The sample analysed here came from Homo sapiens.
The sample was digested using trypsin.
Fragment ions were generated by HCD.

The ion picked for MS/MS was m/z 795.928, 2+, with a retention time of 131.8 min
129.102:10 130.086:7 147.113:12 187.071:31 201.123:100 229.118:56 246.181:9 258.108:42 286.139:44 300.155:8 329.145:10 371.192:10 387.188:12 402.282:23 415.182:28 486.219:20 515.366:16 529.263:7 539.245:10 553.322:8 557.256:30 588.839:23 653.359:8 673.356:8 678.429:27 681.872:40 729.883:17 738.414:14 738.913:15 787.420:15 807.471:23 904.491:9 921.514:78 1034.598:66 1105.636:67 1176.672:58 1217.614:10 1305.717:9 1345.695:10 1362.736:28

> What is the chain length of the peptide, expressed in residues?
14 residues long.

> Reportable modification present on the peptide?
No, nothing to report.

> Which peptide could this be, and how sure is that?
DLGEAALNEYLRVK
How sure: 0.99
Other contenders: none

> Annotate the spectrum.
147.113 y1 +K; 246.181 y2 +V; 402.282 y3 +R; 515.366 y4 +L; 678.429 y5 +Y; 807.471 y6 +E; 921.514 y7 +N; 1034.598 y8 +L; 1105.636 y9 +A; 553.322 y9 2+; 1176.672 y10 +A; 588.839 y10 2+; 1305.717 y11 +E; 653.359 y11 2+; 1362.736 y12 +G; 681.872 y12 2+; 738.414 y13 2+ +L; 229.118 b2 +DL; 286.139 b3 +G; 415.182 b4 +E; 486.219 b5 +A; 557.256 b6 +A; 129.102 y1-H2O; 130.086 y1-NH3; 904.491 y7-NH3; 673.356 y12-NH3 2+; 539.245 b6-H2O; 201.123 a2; 387.188 a4; 529.263 a6; 787.420 prec-NH3 2+; 187.071 internal GE; 258.108 internal GEA; 300.155 internal LGE; 329.145 internal GEAA; 371.192 internal LGEA; 738.913 y13 2+ isotope

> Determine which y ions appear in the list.
y1, y2, y3, y4, y5, y6, y7, y8, y9, y10, y11, y12 and y13.

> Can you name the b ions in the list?
b2, b3, b4, b5 and b6.